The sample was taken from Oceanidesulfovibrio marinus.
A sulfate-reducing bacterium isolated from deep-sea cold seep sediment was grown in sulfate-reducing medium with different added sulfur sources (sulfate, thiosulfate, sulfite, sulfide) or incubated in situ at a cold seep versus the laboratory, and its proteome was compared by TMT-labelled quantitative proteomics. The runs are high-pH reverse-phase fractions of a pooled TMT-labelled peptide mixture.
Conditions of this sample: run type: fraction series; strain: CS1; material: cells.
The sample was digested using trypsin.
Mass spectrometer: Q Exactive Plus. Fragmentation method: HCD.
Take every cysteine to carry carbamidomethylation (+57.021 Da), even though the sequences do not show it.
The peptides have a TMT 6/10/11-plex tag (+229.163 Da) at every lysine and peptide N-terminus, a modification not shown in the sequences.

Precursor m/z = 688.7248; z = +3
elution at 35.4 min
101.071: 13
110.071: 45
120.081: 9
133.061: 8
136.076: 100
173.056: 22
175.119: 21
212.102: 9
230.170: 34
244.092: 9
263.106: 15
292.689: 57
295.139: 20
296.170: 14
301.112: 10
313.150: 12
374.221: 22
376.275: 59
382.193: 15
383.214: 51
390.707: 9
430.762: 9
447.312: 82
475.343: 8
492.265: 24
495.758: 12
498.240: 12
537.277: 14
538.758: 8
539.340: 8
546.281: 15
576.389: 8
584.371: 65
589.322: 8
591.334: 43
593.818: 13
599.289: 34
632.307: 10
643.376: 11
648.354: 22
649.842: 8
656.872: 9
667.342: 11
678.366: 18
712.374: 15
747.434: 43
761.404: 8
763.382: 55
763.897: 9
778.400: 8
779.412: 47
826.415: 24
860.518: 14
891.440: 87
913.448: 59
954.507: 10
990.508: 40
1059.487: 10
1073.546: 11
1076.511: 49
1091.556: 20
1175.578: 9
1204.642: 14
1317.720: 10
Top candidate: GVYETPGGTLLYHAK
Confidence in the match: 99%
Runners-up: nothing close
Order taken from the database: G1-E4, P6-G8
Fragment ions: Imm-H = 110.071; Imm-Y = 136.076; internal-PGG = 212.102; intact tag = 230.170; y3++ = 292.689; internal-TPGG = 313.150; y4++ = 374.221; y1 = 376.275; y5++ = 430.762; y2 = 447.312; y3 = 584.371; y10++ = 643.376; b4 = 678.366; y4 = 747.434; b5-H2O = 761.404; b5 = 779.412; y5 = 860.518; b8 = 990.508; b9-H2O = 1073.546; b9 = 1091.556; b10 = 1204.642; b11 = 1317.720
Probably mixed in: DFVGDQVYSNLTDHAR, charge 3, m/z 689.34; its peaks: y1 = 175.119; y3 = 383.214; b2 = 492.265; y4 = 498.240; b3 = 591.334; y5 = 599.289; b4 = 648.354; y6 = 712.374; b5 = 763.382; y7 = 826.415; b6 = 891.440; y8 = 913.448; y9 = 1076.511; y10 = 1175.578